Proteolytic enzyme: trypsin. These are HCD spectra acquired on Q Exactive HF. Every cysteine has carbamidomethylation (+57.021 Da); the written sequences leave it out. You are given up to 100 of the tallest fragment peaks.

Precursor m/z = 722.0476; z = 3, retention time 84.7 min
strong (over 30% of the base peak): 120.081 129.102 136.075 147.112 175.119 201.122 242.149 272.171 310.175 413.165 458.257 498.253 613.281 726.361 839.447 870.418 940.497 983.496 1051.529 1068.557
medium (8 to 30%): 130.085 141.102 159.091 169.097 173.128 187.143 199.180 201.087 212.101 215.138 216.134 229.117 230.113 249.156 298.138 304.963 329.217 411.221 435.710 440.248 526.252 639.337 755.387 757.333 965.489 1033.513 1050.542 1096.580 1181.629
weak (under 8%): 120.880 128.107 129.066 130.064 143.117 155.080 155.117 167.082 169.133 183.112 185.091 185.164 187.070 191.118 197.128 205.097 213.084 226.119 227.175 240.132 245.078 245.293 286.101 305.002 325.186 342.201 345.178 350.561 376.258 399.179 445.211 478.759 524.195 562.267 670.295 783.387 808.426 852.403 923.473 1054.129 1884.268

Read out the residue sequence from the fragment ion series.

Precursor neutral mass is 2163.121 Da (m/z 722.0476, charge state 3+).

Here is the y series, read from the C-terminus and starting from water plus a proton (19.018):
y1 147.112: +128.094 = K
y2 310.175: +163.063 = Y
y3 411.221: +101.046 = T
y4 498.253: +87.032 = S
y5 613.281: +115.028 = D
y6 726.361: +113.080 = L/I
y7 839.447: +113.086 = L/I
y8 940.497: +101.050 = T
y9 1068.557: +128.060 = Q
y10 1181.629: +113.072 = L/I
Between the last y ion and the whole peptide (MH+): 982.50 = a stretch that the mass alone does not identify

b ladder (N-terminus first), start = proton (1.007):
b2 201.122: +200.115 = a gap, perhaps L/I + S, or T + V
b3 329.217: +128.095 = K
b4 458.257: +129.040 = E
b? 755.387: +297.130 = a stretch that the mass alone does not identify
b? 870.418: +115.031 = D
b? 983.496: +113.078 = L/I
b? 1096.580: +113.084 = L/I

Result: [gap 200.115]KE[gap 297.130]DLLQTLLDSTYK, incomplete where a mass is shown. L is written for L/I.

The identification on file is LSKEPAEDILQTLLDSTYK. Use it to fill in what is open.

200.115 Da is LS, whose residues add up to 200.116.
297.130 Da is PAE, whose residues add up to 297.132.
The whole peptide comes to 2163.131 Da, against 2163.121 measured.

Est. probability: 99%
Fragment matches: 129.10 [y1-18] | 130.09 [y1-17] | 136.08 [Y immonium] | 141.10 [internal-PA-28] | 147.11 [y1] | 169.10 [internal-PA] | 173.13 [a2] | 183.11 [b2-18] | 187.14 [internal-TL-28] | 197.13 [internal-TL-18] | 199.18 [internal-IL-28] | 201.09 [internal-AE] | 201.12 [b2] | 212.10 [internal-QT-18] | 215.14 [internal-TL] | 216.13 [internal-SK] | 227.18 [internal-IL] | 229.12 [internal-DI] | 230.11 [internal-QT] | 242.15 [internal-LQ] | 245.08 [internal-ED] | 298.14 [y5-18^2] | 310.18 [y2] | 329.22 [b3] | 342.20 [internal-DIL] | 411.22 [y3] | 413.17 [internal-PAED] | 435.71 [b8^2] | 440.25 [b4-18] | 458.26 [b4] | 498.25 [y4] | 613.28 [y5] | 726.36 [y6] | 755.39 [b7] | 839.45 [y7] | 852.40 [b8-18] | 870.42 [b8] | 923.47 [y8-17] | 940.50 [y8] | 965.49 [b9-18] | 983.50 [b9] | 1050.54 [y9-18] | 1051.53 [y9-17] | 1068.56 [y9] | 1096.58 [b10] | 1181.63 [y10]